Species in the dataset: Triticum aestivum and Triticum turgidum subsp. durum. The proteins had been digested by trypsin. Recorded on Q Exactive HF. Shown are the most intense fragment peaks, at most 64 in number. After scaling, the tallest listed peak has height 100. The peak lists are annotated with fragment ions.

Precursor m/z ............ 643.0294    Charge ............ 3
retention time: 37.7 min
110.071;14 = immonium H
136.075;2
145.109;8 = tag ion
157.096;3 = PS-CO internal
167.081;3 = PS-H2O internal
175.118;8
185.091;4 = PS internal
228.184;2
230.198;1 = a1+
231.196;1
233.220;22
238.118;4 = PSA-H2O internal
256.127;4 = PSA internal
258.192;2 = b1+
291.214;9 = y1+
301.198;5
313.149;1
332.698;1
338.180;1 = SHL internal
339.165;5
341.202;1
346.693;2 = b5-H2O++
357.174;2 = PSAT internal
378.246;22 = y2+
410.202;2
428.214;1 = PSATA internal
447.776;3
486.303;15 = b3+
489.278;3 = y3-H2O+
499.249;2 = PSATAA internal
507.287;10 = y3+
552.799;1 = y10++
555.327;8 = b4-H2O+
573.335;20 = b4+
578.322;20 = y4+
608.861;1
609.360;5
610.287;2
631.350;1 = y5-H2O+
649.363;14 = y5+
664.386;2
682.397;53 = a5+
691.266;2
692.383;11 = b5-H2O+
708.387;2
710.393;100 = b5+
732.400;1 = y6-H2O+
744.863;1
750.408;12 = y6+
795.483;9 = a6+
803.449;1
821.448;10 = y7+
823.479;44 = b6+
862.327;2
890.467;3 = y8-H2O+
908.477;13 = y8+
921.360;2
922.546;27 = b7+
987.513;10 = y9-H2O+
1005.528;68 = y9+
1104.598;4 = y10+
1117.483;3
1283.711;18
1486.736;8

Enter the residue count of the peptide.
16 residues in total.

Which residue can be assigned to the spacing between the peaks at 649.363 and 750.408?
The spacing of 101.045 matches threonine (T), whose residue mass is 101.048.

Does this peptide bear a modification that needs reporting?
Yes (an iTRAQ 4-plex tag on the N-terminus and an iTRAQ 4-plex tag on K16).

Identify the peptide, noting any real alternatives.
[iTRAQ4plex]-LLDSHLVPSATAAESK[iTRAQ4plex] [99%]

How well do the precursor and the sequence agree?
Theory gives m/z 643.0295; the error is then -0.1 ppm.

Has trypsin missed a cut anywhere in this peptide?
Zero.

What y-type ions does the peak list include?
y1, y2, y3, y4, y5, y6, y7, y8, y9 and y10.

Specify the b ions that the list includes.
b1, b3, b4, b5, b6 and b7.